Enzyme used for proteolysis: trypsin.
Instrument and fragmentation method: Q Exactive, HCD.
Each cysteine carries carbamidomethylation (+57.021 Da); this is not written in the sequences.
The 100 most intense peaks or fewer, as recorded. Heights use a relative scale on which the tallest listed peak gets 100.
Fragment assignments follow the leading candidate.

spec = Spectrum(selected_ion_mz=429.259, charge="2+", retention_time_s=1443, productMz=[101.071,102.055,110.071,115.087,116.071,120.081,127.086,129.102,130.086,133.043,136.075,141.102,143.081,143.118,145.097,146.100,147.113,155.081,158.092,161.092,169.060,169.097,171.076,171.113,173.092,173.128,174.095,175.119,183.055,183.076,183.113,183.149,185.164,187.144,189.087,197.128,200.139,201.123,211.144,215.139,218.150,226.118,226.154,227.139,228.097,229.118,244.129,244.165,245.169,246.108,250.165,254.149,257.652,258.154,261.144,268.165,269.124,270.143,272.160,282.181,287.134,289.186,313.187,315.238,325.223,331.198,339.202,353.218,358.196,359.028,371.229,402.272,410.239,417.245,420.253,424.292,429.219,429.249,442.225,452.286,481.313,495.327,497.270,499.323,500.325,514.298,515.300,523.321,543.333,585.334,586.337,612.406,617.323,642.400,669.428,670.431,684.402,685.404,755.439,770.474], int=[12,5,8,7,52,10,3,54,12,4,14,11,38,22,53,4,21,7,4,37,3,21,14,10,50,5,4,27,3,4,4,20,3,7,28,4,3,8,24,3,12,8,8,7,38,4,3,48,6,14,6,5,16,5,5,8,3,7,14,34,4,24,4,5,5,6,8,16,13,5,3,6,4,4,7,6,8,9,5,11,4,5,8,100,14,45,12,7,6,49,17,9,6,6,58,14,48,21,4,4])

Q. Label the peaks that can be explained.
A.
* 147.11 = y1
* 218.15 = y2
* 289.19 = y3
* 402.27 = y4
* 499.32 = y5
* 250.17 = y5(2+)
* 612.41 = y6
* 669.43 = y7
* 770.47 = y8
* 189.09 = b2
* 246.11 = b3
* 129.10 = y1-H2O
* 130.09 = y1-NH3
* 200.14 = y2-H2O
* 201.12 = y2-NH3
* 272.16 = y3-NH3
* 171.08 = b2-H2O
* 228.10 = b3-H2O
* 161.09 = a2
* 420.25 = p-H2O(2+)
* 268.17 = internal GLP
* 282.18 = internal PLA
* 353.22 = internal PLAA
* 500.33 = y5 iso1
* 670.43 = y7 iso1

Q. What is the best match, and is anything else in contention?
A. STGLPLAAK, confident

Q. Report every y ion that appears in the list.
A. y1, y2, y3, y4, y5, y6, y7 and y8.

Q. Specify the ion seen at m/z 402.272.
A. The identity of the m/z 402.272 peak is y4: the last 4 residues (LAAK), charge 1+.

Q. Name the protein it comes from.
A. Myosin light chain kinase 3 (MYLK3, Q32MK0), residues 536 to 544.